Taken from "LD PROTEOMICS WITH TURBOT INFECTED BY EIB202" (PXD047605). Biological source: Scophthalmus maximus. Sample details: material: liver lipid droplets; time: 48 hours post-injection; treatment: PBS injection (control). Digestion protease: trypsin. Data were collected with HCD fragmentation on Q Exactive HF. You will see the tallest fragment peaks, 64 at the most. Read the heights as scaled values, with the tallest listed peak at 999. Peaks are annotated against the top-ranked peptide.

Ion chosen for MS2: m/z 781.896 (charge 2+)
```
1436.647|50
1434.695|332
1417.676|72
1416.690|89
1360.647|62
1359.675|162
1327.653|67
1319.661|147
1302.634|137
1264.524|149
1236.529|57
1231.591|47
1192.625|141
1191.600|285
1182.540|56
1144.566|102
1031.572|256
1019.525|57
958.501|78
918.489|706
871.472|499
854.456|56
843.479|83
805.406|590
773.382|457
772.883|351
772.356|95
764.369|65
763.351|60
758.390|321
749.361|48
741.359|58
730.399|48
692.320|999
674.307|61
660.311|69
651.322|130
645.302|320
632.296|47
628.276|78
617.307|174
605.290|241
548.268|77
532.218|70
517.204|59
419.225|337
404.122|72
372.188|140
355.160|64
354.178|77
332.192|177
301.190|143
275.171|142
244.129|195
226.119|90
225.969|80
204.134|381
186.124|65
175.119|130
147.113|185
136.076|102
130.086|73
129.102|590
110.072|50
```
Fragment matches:
y1+: 147.113
y2+: 204.134
y3+: 275.171
y4+: 332.192
y5+: 419.225
y6+: 548.268
y7+: 605.290
y8+: 692.320
y9+: 805.406
y10+: 918.489
y11+: 1031.572
y12+: 1191.600
y13+: 1319.661
y14+: 1434.695
b2+: 244.129
b3+: 372.188
b4+: 532.218
b5+: 645.302
b6+: 758.390
b7+: 871.472
b8+: 958.501
b10+: 1144.566
b11+: 1231.591
b14+: 1416.690
y1-H2O+: 129.102
y1-NH3+: 130.086
y2-H2O+: 186.124
y8-H2O+: 674.307
y13-NH3+: 1302.634
b2-H2O+: 226.119
b3-H2O+: 354.178
b3-NH3+: 355.160
b5-NH3+: 628.276
b6-NH3+: 741.359
a5+: 617.307
a7+: 843.479
parent-H2O++: 772.883
parent-NH3++: 773.382
DQC(cam) internal: 404.122
DQC(cam)I internal: 517.204
Likeliest peptide: KDQC(cam)ILISGESGAGK
Chance of being right: 0.90
Next best: KDQC(cam)IIISGESGAGK 0.05
Leucine and isoleucine cannot be told apart here.
Measured neutral mass: 1561.777 Da